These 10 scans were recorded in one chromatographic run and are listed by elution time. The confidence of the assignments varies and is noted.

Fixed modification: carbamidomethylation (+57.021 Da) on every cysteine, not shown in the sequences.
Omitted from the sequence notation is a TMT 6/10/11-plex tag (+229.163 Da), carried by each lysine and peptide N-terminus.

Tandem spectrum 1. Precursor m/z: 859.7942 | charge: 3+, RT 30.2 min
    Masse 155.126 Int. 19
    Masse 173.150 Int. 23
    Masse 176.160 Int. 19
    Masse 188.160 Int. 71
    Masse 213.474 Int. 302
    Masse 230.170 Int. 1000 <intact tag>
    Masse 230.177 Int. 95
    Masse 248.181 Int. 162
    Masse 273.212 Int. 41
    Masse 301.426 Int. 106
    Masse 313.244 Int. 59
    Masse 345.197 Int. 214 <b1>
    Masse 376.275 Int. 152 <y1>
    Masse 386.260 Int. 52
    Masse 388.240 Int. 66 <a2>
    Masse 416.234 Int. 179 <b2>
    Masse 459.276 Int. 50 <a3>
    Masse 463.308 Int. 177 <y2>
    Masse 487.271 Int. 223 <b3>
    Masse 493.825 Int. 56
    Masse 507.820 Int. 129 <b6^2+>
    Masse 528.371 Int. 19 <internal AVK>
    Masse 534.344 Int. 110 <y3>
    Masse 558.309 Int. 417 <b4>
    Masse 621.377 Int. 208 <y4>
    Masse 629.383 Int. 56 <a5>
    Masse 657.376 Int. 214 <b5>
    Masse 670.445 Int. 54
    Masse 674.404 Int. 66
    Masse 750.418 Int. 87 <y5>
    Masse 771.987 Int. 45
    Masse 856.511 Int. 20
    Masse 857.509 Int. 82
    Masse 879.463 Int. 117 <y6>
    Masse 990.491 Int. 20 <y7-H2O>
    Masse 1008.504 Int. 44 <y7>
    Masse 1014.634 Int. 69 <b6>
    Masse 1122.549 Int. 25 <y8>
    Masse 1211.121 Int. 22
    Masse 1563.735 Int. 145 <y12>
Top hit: DAAAVKPTENNEEESASK
Probability correct: 99%
Intensity explained: 74%

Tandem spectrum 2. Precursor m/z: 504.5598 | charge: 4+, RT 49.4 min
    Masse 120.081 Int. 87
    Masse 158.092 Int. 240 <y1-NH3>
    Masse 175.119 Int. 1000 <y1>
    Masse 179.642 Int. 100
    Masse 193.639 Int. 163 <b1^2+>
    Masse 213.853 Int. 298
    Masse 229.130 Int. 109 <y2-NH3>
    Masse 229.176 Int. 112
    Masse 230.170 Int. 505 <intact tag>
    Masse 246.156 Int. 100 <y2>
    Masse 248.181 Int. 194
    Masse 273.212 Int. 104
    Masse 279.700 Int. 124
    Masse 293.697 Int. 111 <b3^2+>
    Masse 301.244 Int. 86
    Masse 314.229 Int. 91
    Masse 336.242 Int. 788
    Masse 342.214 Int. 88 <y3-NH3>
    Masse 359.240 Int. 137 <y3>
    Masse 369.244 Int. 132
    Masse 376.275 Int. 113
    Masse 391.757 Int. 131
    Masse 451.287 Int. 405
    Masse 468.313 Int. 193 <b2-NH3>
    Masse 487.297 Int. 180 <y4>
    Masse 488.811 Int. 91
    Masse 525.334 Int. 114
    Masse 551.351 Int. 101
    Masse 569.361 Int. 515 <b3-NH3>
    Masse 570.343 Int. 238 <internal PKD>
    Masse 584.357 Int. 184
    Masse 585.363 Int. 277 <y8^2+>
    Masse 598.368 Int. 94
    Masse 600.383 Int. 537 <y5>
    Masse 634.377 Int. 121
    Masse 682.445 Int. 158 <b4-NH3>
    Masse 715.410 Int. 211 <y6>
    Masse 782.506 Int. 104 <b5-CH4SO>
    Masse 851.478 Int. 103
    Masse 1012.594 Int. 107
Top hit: RVTIM[+15.9949]PKDIQLAR
Probability correct: 99%
Intensity explained: 57%

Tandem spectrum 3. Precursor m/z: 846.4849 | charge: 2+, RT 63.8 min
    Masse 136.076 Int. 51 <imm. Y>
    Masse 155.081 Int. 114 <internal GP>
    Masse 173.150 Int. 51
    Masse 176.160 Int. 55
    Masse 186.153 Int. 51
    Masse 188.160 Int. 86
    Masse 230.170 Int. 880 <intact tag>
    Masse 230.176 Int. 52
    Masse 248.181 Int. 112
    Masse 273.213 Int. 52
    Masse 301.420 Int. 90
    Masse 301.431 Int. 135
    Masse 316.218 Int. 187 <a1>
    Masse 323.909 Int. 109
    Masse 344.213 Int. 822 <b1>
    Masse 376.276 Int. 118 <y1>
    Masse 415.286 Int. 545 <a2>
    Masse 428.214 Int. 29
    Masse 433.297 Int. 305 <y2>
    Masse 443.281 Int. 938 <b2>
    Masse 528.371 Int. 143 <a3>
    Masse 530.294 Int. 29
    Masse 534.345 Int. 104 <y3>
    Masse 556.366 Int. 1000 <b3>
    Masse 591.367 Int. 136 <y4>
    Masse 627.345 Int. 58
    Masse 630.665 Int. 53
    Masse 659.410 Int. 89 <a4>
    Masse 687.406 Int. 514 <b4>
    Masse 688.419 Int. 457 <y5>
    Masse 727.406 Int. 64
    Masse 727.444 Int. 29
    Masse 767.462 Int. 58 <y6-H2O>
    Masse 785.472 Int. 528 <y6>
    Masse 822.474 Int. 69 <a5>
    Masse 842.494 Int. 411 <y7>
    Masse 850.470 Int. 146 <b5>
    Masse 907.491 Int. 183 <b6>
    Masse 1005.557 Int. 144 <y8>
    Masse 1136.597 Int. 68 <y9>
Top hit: NVLMYGPPGTGK
Probability correct: 99%
Intensity explained: 88%

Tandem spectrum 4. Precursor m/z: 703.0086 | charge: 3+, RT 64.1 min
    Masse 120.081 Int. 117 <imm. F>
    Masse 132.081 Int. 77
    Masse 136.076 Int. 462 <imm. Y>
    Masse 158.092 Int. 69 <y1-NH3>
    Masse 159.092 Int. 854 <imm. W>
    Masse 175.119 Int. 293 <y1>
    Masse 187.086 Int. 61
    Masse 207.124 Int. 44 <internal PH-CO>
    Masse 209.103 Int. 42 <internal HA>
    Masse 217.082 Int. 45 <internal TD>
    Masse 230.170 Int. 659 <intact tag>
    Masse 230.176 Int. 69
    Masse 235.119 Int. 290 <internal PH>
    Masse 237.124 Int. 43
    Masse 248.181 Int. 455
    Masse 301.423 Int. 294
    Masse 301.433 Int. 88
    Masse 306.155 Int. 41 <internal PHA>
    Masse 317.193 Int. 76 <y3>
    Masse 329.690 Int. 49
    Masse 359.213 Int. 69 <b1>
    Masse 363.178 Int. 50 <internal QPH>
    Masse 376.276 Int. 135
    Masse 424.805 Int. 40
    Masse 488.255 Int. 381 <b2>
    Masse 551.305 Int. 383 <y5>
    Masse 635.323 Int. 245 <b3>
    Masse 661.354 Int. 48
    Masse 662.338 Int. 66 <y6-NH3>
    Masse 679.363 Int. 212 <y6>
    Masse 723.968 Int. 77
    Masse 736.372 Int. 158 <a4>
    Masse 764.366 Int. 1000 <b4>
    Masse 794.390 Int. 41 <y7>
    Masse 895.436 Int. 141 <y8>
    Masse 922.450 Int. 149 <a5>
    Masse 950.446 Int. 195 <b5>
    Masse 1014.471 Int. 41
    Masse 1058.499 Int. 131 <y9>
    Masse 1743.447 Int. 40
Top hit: EEFEWVYTDQPHAAR
Probability correct: 99%
Intensity explained: 80%

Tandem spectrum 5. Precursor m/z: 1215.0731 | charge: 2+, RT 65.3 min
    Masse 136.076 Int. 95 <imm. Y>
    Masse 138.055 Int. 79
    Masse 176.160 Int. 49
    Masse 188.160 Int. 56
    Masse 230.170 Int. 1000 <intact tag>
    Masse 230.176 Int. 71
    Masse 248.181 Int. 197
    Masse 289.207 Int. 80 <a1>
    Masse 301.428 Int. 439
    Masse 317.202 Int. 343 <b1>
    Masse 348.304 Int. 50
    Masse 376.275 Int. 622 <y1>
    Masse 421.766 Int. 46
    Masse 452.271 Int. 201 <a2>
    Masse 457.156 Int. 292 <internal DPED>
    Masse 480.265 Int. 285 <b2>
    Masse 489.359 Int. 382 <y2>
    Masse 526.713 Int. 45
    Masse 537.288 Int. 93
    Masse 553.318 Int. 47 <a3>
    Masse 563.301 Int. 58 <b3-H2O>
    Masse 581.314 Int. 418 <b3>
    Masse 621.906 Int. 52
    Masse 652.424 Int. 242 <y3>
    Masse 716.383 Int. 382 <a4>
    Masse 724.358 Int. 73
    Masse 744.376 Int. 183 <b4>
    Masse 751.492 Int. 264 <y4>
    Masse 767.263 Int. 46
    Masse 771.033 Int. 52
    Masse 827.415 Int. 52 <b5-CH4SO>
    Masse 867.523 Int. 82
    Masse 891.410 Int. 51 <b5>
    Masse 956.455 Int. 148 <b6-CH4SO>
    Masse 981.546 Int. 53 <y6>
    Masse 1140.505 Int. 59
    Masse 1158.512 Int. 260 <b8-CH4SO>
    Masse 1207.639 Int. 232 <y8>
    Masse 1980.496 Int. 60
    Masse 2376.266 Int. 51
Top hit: SYTYM[+15.9949]ESDPEDDVYLK
Probability correct: 99%
Intensity explained: 78%

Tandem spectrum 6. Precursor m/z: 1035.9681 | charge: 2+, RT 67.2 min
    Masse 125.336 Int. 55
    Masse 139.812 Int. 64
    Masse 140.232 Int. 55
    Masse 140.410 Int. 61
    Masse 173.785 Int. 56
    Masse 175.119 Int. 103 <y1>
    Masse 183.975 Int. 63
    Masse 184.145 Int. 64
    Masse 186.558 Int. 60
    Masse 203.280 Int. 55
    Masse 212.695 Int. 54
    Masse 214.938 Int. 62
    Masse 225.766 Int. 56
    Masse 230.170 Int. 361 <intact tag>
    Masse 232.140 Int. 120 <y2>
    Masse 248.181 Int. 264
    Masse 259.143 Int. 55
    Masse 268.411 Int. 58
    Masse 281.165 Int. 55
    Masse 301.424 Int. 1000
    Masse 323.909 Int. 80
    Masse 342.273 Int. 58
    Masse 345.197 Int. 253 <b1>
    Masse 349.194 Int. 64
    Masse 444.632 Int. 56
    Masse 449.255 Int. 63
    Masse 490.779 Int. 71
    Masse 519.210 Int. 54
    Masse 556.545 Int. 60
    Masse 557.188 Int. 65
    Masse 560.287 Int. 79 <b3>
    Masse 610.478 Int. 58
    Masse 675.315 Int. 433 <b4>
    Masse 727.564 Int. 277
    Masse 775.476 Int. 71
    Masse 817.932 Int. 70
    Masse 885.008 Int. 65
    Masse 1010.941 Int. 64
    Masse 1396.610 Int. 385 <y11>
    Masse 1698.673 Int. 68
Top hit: DSQDPYCGWCVIEGR
Probability correct: 80%

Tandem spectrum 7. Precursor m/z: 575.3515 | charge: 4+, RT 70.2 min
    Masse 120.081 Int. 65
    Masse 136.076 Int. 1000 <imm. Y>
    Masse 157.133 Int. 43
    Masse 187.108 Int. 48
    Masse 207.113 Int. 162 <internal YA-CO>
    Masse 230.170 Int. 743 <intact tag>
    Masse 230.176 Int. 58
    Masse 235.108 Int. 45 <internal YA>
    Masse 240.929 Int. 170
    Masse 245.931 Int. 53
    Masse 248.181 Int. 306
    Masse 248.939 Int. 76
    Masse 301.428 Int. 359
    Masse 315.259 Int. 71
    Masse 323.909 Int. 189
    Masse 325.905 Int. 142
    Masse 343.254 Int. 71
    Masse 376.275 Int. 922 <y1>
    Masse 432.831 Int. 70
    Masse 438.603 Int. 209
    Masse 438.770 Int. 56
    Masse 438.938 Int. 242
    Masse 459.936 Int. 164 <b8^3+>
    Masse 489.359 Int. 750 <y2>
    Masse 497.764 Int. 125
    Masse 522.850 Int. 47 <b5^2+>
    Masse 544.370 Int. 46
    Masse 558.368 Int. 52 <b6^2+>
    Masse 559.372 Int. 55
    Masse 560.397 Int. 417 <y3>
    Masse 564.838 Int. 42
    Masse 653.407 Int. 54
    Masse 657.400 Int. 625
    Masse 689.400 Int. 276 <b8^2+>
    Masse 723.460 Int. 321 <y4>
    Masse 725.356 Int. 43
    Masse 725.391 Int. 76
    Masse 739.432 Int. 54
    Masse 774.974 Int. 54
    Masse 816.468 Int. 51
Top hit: RKTVTAM[+15.9949]DVVYALK
Probability correct: 99%
Intensity explained: 59%

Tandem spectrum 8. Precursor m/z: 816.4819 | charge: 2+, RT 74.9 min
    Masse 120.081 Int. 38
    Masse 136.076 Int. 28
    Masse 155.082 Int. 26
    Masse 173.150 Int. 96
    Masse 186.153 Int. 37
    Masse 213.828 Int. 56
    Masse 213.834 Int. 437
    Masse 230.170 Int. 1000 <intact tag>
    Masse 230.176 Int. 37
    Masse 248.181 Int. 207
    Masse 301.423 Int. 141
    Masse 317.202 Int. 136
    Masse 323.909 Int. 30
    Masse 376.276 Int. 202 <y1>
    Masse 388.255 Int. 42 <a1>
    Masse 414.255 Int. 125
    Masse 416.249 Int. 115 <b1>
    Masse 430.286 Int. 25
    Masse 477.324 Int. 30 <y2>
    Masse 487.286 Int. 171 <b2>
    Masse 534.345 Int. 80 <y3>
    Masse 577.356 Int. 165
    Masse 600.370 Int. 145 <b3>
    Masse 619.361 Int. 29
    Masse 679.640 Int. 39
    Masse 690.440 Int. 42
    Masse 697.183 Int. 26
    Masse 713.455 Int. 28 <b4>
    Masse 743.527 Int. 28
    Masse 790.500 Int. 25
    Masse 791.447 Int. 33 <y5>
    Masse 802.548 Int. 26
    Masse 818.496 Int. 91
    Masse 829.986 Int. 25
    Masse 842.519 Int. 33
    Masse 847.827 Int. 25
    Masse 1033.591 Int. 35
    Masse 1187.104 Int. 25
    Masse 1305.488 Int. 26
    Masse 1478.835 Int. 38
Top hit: WALLQEQGTK
Probability correct: 99%
Intensity explained: 47%

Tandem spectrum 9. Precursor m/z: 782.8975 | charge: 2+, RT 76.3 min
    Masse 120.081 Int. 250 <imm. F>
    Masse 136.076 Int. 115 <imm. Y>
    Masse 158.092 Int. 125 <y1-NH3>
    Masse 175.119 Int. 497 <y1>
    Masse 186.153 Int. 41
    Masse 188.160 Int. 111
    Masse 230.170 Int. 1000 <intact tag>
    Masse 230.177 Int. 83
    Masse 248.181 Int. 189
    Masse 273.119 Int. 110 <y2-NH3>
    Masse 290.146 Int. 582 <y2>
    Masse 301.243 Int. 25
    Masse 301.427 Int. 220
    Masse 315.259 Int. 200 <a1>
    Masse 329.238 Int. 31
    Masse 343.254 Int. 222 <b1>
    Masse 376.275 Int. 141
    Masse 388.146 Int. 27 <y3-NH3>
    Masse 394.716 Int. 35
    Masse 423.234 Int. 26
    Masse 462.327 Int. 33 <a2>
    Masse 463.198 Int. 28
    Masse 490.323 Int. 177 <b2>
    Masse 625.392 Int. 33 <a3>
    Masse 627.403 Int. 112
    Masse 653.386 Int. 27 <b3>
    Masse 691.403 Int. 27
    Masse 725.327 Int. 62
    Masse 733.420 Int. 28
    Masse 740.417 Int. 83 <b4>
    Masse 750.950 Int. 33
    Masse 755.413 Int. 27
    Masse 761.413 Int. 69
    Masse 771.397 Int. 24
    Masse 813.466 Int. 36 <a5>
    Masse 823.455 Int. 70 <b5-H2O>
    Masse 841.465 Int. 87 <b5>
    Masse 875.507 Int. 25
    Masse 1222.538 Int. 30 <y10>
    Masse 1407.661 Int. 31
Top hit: LFYSTFATDDR
Probability correct: 99%
Intensity explained: 73%

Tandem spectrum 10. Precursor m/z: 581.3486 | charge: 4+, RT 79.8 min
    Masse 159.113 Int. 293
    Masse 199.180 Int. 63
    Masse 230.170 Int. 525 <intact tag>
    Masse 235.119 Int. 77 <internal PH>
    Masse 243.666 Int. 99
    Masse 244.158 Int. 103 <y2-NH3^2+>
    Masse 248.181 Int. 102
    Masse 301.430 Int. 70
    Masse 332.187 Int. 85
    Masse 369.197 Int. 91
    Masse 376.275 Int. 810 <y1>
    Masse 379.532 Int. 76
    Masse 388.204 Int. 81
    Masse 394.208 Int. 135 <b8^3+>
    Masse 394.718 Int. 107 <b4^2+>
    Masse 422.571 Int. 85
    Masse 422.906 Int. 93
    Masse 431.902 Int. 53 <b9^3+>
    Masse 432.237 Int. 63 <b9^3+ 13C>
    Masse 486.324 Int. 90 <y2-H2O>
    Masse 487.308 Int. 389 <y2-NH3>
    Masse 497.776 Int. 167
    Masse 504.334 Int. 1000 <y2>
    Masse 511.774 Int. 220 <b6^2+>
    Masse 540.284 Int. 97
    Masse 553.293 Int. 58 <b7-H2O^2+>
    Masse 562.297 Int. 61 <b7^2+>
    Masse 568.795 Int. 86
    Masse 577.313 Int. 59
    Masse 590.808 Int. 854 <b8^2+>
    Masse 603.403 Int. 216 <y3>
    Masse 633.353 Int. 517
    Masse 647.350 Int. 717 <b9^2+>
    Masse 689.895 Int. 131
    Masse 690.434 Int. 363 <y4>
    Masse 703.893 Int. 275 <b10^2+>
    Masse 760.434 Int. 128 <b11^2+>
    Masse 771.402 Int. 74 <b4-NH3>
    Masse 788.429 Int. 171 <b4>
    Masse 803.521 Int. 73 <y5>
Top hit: CRIEPHTGLLLLSVQK
Probability correct: 99%
Intensity explained: 75%

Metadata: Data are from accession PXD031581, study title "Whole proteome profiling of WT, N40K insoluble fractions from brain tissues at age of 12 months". The sample under study is from Mus musculus. The sample: run type: fraction series; material: hippocampus; time: 12 months of age; extract: RIPA-insoluble fraction (8 M urea, 2% SDS); tmt mix: wild type and N40K transgenic; fraction: 29. Enzymatic digestion was performed using trypsin. Instrument: Q Exactive HF, HCD.